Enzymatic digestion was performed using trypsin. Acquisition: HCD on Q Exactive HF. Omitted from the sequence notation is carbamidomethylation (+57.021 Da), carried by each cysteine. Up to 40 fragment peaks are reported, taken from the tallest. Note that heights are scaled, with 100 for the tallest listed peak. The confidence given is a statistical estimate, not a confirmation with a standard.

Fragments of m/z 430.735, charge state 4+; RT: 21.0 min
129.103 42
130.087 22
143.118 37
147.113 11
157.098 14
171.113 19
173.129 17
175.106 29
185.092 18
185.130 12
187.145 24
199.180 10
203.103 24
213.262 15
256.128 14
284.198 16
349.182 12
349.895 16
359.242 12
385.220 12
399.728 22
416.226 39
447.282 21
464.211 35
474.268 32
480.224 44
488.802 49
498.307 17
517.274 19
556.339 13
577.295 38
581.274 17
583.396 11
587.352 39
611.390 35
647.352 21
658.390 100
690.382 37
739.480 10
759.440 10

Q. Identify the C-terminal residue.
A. Residue: arginine (R).

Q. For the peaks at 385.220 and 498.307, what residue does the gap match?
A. The two peaks differ by 113.087; this matches leucine or isoleucine (L/I), residue mass 113.084.

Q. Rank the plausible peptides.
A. IRDLLKPGM(ox)VTGM(ox)TR
Confidence: 99%

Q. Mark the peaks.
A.
m/z 203.103: y3-H2O++
m/z 385.220: b3+
m/z 416.226: y4-CH4SO+
m/z 447.282: b8++
m/z 480.224: y4+
m/z 498.307: b4+
m/z 517.274: y5-CH4SO+
m/z 581.274: y5+
m/z 583.396: a5+
m/z 611.390: b5+
m/z 739.480: b6+

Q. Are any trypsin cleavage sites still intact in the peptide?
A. Cleavage did not occur after R2; the total is 1.

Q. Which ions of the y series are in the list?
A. y4 and y5.

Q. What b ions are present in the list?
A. b3, b4, b5, b6 and b8.